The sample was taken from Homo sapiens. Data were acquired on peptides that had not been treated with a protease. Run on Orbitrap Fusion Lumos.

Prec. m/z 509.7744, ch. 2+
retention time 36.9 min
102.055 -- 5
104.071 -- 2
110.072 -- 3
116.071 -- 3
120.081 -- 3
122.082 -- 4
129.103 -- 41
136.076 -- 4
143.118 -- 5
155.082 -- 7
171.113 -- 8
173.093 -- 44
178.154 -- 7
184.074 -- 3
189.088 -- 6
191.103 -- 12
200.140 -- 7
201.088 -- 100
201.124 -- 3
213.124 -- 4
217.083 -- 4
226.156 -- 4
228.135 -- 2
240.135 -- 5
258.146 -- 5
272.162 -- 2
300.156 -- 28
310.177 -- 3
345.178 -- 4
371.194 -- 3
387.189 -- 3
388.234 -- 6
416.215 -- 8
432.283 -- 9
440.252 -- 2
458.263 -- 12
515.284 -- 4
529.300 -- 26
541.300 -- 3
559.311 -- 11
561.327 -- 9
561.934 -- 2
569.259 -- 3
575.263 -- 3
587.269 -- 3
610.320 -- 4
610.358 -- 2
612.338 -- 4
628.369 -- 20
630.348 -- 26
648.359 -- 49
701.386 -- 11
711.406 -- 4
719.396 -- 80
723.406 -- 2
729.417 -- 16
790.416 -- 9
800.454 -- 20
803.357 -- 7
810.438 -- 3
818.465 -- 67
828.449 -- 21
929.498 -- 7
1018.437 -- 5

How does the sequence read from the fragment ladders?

With a charge of 2+, the precursor at m/z 509.7744 amounts to 1017.534 Da as a neutral molecule.

y fragments, read from the C-terminus, starting with one water and one proton (19.018):
y2 191.103: +172.085 = a mass that would fit A + T
y4 432.283: +241.180 = a mass that would fit K + L/I
y5 561.327: +129.044 = E
y6 648.359: +87.032 = S
y7 719.396: +71.037 = A
y8 818.465: +99.069 = V
Remaining mass between the last y ion and MH+: 200.08 = a mass that would fit A + E, or C + P

With a proton (1.007) as the starting point, the b ladder from the N-terminus reads:
b2 201.088: +200.081 = a mass that would fit A + E, or C + P
b3 300.156: +99.068 = V
b4 371.194: +71.038 = A
b6 587.269: +216.075 = a mass that would fit C + L/I, or D + T, or E + S
b8 828.449: +241.180 = a mass that would fit K + L/I
b9 929.498: +101.049 = T
Beyond the last b ion, up to the whole peptide (MH+, less water): 71.03 = A

Combined: <gap 200.081>VASE<gap 241.180>TA. These steps give only the mass of each gap.

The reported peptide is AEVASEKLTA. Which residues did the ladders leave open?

The gap of 200.081 is AE, calculated 200.080.
The gap of 241.180 is KL, calculated 241.179.
Total: 1017.534 Da calculated, 1017.534 Da from the precursor.

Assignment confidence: firm, 99%
Interpreted peaks: 191.103 is y2 +TA, 432.283 is y4 +KL, 561.327 is y5 +E, 648.359 is y6 +S, 719.396 is y7 +A, 818.465 is y8 +V, 201.088 is b2 +AE, 300.156 is b3 +V, 371.194 is b4 +A, 587.269 is b6 +SE, 828.449 is b8 +KL, 929.498 is b9 +T, 630.348 is y6-H2O, 701.386 is y7-H2O, 800.454 is y8-H2O, 569.259 is b6-H2O, 810.438 is b8-H2O, 173.093 is a2, 272.162 is a3, 143.118 is internal VA-CO, 171.113 is internal VA, 189.088 is internal SE-CO, 217.083 is internal SE, 240.135 is internal EK-H2O, 258.146 is internal EK, 345.178 is internal SEK, 387.189 is internal EVAS, 416.215 is internal ASEK, 458.263 is internal SEKL, 102.055 is E immonium